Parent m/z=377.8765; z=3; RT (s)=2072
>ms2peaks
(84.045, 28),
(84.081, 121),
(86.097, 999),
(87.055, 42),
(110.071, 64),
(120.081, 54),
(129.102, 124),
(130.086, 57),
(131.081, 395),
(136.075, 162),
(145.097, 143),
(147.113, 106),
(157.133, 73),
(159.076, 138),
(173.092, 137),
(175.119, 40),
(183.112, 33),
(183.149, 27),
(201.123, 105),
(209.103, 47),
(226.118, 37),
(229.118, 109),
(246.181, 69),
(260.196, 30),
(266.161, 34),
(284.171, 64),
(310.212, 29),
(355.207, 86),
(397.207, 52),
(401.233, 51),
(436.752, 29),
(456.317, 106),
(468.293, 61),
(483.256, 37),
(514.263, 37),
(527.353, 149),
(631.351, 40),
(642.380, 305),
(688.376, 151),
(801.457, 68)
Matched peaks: 147.113 -> y1 | 284.171 -> y2 | 355.207 -> y3 | 468.293 -> y4 | 631.351 -> y5 | 688.376 -> y6 | 801.457 -> y7 | 401.233 -> y7^2 | 436.752 -> y8^2 | 159.076 -> b2 | 129.102 -> y1-H2O | 130.086 -> y1-NH3 | 266.161 -> y2-H2O | 483.256 -> b6-H2O | 131.081 -> a2 | 145.097 -> internal AT-CO | 173.092 -> internal AT | 209.103 -> internal AH | 84.081 -> Imm-K-NH3 | 86.097 -> Imm-L/I | 110.071 -> Imm-H | 136.075 -> Imm-Y
Shortlist:
- SATALGYLAHK (99%)
Modifications: none
Elemental formula: C51H82N14O15
Calculated monoisotopic mass: 1130.6084 Da
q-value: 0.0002
Source protein: Amine oxidase (MAOB, A0A140T837)
Taxon: Bos taurus

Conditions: Source species: Bos taurus. The sample: strain: German Holstein; material: kidney cortex and medulla; medium: total mixed ration, 15% crude protein. Protein digestion was performed with trypsin. Mass spectrometer used: Q Exactive HF.